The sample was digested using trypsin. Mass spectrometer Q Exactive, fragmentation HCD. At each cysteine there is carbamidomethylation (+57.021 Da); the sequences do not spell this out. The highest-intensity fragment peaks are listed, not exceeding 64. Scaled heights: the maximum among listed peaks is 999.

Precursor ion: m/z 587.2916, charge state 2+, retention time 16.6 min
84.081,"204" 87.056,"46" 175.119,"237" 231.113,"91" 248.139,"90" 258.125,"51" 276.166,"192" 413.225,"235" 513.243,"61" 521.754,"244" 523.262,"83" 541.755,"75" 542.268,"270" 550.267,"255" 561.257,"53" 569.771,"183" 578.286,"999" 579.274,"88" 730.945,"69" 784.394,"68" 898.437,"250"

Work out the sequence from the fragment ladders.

Charge 2+ and m/z 587.2916 put the neutral mass of the precursor at 1172.569 Da.

Beginning at water plus a proton (19.018), read the y ions from the C-terminus:
y1 175.119: +156.101 = R
y2 276.166: +101.047 = T
y3 413.225: +137.059 = H
y4 542.268: +129.043 = E
y(n) 784.394: +242.126 = a gap that could be E + L/I, or K + N
y(n) 898.437: +114.043 = N
From the last y ion up to MH+: 275.14 = a gap that could be F + Q, or K + M(+15.99)

The steps fix <gap 275.14>N<gap 242.126>EHTR, where a mass stands for residues that they leave open.

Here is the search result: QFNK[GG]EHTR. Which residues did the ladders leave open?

- QF: calculated 275.127, observed 275.14
- K[GG]: calculated 242.138, observed 242.126
Total: 1172.569 Da calculated, 1172.569 Da from the precursor.

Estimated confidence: 0.99
Marked peaks: precursor-H2O++ = 578.286, y4 = 542.268, y6 = 898.437, y1 = 175.119, y3 = 413.225, y2 = 276.166, a2 = 248.139, y7++ = 523.262, y5 = 784.394, b2-H2O = 258.125, imm N = 87.056